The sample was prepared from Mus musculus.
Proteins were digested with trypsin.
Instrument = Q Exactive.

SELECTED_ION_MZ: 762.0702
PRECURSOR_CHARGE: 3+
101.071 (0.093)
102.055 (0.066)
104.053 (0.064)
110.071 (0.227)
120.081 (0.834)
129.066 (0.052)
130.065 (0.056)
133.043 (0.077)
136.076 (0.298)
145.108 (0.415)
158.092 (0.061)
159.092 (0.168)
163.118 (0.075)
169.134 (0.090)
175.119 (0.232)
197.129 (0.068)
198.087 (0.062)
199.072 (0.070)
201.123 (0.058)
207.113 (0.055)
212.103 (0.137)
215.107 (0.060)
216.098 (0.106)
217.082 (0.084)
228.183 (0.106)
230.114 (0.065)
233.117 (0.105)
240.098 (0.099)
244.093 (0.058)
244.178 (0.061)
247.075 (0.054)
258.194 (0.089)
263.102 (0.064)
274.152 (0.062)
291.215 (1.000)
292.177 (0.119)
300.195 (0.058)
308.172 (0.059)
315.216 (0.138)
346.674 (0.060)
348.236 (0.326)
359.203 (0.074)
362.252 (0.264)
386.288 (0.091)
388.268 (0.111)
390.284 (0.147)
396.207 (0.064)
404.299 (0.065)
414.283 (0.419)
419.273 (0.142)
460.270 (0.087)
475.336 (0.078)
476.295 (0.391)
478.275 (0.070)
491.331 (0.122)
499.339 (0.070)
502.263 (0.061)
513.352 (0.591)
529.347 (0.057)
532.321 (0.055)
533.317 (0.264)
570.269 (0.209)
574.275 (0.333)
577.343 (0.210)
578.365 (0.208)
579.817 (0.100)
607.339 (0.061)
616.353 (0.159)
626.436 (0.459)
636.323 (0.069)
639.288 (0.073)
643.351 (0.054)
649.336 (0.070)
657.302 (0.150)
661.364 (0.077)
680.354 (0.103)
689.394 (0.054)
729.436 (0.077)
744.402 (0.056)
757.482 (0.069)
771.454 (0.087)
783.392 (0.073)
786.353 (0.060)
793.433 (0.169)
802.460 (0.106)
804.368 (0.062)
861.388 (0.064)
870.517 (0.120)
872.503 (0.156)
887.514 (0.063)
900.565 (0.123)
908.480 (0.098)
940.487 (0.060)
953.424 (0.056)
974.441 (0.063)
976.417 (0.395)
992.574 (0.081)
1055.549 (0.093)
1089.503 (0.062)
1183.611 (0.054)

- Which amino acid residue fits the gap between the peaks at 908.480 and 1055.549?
  Taking the difference yields 147.069, in agreement with phenylalanine (F), residue mass 147.068.

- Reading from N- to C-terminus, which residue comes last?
  It is lysine (K).

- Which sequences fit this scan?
  (itraq4)-VAVVLMDTQGAFDSQSTVK(itraq4) (high)

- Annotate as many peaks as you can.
  - 101.071: imm Q
- 104.053: imm M
- 120.081: imm F
- 145.108: intact tag
- 244.178: b1
- 291.215: y1
- 315.216: b2
- 386.288: a3
- 390.284: y2
- 414.283: b3
- 491.331: y3
- 513.352: b4
- 578.365: y4
- 626.436: b5
- 689.394: y5-17
- 757.482: b6
- 872.503: b7
- 908.480: y7
- 1055.549: y8
- 1183.611: y10